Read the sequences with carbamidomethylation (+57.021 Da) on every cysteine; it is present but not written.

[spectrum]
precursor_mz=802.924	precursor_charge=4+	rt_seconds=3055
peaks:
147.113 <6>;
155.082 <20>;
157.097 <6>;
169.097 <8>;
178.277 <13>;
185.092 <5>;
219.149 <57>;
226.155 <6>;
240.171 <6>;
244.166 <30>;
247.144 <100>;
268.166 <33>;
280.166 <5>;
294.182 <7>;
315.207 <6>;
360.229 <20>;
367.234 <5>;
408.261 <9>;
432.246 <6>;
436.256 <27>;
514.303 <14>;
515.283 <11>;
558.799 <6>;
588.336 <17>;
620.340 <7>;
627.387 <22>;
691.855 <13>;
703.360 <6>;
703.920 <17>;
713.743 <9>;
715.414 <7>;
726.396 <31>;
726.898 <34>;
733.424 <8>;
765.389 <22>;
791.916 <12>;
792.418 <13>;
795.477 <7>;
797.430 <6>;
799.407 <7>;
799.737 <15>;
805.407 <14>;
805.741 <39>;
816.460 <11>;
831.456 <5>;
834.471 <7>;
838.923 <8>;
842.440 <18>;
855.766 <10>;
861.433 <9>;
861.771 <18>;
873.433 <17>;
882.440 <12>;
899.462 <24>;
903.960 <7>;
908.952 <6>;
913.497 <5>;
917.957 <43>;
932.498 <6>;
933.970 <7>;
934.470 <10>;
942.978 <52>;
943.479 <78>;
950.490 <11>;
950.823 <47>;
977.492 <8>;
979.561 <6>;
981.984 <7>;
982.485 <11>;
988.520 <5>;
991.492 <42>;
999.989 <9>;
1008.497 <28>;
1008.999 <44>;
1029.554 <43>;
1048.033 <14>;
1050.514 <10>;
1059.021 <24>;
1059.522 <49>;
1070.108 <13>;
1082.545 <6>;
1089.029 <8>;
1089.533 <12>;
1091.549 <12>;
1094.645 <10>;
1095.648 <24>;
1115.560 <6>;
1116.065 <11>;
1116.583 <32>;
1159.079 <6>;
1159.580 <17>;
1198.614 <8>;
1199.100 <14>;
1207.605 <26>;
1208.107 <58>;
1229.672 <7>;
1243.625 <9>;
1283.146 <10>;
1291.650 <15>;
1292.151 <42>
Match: VFIPGLPAPSLTMSNTMPRPSTPLDGVSTPK (confidence 99%)
Mods: none; Formula: C143H234N36O43S2; Monoisotopic mass: 3207.6672 Da; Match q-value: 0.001; Source protein: Anaphase-promoting complex subunit 1 (ANAPC1, Q9H1A4); Protein positions: 509-539
Fragment annotation: {"147.113": "y1", "219.149": "a2", "226.155": "y2-H2O", "244.166": "y2", "247.144": "b2", "268.166": "internal IPG", "360.229": "b3", "432.246": "y4", "436.256": "internal PGLPA", "514.303": "b5", "588.336": "y6", "627.387": "b6", "703.360": "y7", "726.396": "y14^2", "726.898": "y14^2 M+1", "791.916": "y15^2", "792.418": "y15^2 M+1", "795.477": "b8", "805.407": "y23^3", "842.440": "y16^2", "861.433": "y25^3", "861.771": "y25^3 M+1", "899.462": "y17^2", "913.497": "y9", "933.970": "y18-H2O^2", "934.470": "y18-NH3^2", "942.978": "y18^2", "943.479": "y18^2 M+1", "950.490": "y28^3", "979.561": "b10", "999.989": "y19-NH3^2", "1008.497": "y19^2", "1008.999": "y19^2 M+1", "1050.514": "y20-NH3^2", "1059.021": "y20^2", "1059.522": "y20^2 M+1", "1115.560": "y21^2", "1116.065": "y21^2 M+1", "1159.079": "y22^2", "1199.100": "y23-NH3^2", "1207.605": "y23^2", "1208.107": "y23^2 M+1", "1283.146": "y25-NH3^2", "1291.650": "y25^2", "1292.151": "y25^2 M+1"}

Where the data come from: Species listed for the study: Homo sapiens and Mus musculus. Sample details: genotype: JMJD5 catalytically dead mutant. The digesting enzyme was trypsin. Acquisition: HCD on Orbitrap Fusion Lumos.